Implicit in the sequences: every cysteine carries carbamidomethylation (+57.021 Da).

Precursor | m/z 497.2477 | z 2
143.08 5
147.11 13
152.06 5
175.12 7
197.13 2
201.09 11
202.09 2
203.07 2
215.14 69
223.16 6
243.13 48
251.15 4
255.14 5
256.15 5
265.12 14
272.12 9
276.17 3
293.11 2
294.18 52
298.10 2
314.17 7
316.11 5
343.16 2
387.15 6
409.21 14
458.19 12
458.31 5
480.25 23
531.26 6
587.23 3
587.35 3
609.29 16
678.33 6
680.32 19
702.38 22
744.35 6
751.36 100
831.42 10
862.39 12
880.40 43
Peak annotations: 147.11 (y(1)), 294.18 (y(2)), 409.21 (y(3)), 480.25 (y(4)), 609.29 (y(5)), 680.32 (y(6)), 751.36 (y(7)), 880.40 (y(8)), 243.13 (b(2)), 314.17 (b(3)), 276.17 (y(2)-H2O), 862.39 (y(8)-H2O), 215.14 (a(2)), 143.08 (int AA), 201.09 (int Q(deam)A), 272.12 (int Q(deam)AA), 298.10 (int EAD-H2O), 316.11 (int EAD), 343.16 (int AAEA), 387.15 (int AEAD), 202.09 (int Q(deam)A isotope)
Best match: IQ(deam)AAEADFK
Probability: 0.99
Alternative assignments: none in contention
Modified residues: deamidation on Q2 | Mass error: -0.6 ppm | Cleavages seen: 8 of 8 | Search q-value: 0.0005 | Protein: Small ribosomal subunit protein eS4 (rps-4, Q9N3X2) | Protein positions: 113-121 | Residues whose order the peaks leave open: none

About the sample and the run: Species: Caenorhabditis elegans. Recorded for this sample: material: whole worm lysate, RNA bait pulldown; time: gravid adult; medium: NGM plates with E. coli HB101. Digestion was done with trypsin. Spectra from Q Exactive. Fragment peaks have been charge-reduced to 1+ wherever their charge could be determined.